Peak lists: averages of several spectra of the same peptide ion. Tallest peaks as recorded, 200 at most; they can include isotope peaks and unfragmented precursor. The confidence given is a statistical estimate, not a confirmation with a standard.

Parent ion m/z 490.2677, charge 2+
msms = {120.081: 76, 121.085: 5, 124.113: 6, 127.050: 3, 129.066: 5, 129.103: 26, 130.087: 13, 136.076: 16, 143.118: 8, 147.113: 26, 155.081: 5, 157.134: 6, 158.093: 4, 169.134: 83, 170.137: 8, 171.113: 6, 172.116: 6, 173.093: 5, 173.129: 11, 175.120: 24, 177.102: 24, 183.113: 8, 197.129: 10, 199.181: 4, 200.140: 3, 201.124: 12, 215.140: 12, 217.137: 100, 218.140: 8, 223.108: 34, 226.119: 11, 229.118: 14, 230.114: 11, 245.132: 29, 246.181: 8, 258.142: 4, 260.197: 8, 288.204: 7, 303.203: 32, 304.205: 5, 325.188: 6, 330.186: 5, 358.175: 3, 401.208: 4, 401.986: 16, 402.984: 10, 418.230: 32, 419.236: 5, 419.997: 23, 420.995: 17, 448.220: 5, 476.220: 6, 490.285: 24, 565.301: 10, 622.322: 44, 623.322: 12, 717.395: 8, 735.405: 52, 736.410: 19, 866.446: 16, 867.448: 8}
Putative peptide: IMIGFN[+0.9840]GVK, probability 99%
PTMs: deamidation on N6
Bond coverage: 8 of 8
Residues the ladder does not order: none
Peak identities: 147.113 [y1+ +K], 246.181 [y2+ +V], 303.203 [y3+ +G], 418.230 [y4+ +N[+0.9840]], 565.301 [y5+ +F], 622.322 [y6+ +G], 735.405 [y7+ +I], 866.446 [y8+ +M], 245.132 [b2+ +IM], 129.103 [y1-H2O+], 130.087 [y1-NH3+], 401.208 [y4-NH3+], 217.137 [a2+], 143.118 [int. IG-CO], 171.113 [int. IG], 120.081 [imm F], 121.085 [imm F iso1], 218.140 [a2+ iso1], 304.205 [y3+ iso1], 419.236 [y4+ iso1], 623.322 [y6+ iso1], 736.410 [y7+ iso1], 867.448 [y8+ iso1]

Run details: Species: Escherichia coli. Fragmentation by HCD.